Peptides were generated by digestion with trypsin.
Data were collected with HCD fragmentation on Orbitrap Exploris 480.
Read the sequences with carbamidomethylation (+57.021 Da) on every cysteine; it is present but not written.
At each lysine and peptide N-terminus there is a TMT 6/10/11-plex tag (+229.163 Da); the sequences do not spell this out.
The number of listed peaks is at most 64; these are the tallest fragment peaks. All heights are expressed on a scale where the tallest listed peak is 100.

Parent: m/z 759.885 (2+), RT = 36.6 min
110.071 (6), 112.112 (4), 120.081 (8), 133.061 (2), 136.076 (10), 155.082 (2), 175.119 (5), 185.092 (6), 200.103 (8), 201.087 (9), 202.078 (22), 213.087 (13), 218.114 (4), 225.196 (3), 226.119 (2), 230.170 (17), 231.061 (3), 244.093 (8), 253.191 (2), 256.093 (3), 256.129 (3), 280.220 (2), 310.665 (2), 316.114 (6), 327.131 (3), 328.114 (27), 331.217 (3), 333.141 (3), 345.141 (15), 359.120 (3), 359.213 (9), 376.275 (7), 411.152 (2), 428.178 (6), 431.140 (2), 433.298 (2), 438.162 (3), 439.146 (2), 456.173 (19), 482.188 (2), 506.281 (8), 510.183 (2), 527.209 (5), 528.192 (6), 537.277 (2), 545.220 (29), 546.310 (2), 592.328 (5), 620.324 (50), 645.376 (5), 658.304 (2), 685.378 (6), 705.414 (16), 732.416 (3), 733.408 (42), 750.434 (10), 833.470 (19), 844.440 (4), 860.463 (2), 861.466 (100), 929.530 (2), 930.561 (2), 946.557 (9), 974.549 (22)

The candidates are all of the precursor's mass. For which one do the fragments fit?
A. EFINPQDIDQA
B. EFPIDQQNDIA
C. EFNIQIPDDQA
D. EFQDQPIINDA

Choose C, EFNIQIPDDQA. Matching the b and y ions to the spectrum gives 5 for A, 2 for B, 10 for C and 2 for D.

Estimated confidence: 0.99
Peaks accounted for: b5+ at 861.466, b3+ at 620.324, b4+ at 733.408, y5+ at 545.220, int PDD at 328.114, b6+ at 974.549, int PDDQ at 456.173, a5+ at 833.470, tag ion at 230.170, a4+ at 705.414, int PD at 213.087, b1+ at 359.213, y2-NH3+ at 201.087, a6+ at 946.557, y2-H2O+ at 200.103, b2+ at 506.281, int DQ at 244.093, immonium F at 120.081, int PD-CO at 185.092, y3-NH3+ at 316.114, y5-NH3+ at 528.192, y5-H2O+ at 527.209, a3+ at 592.328, y2+ at 218.114, b5-NH3+ at 844.440, int DDQ at 359.120, y3+ at 333.141, a1+ at 331.217, int DD at 231.061, y6+ at 658.304, y4-NH3+ at 431.140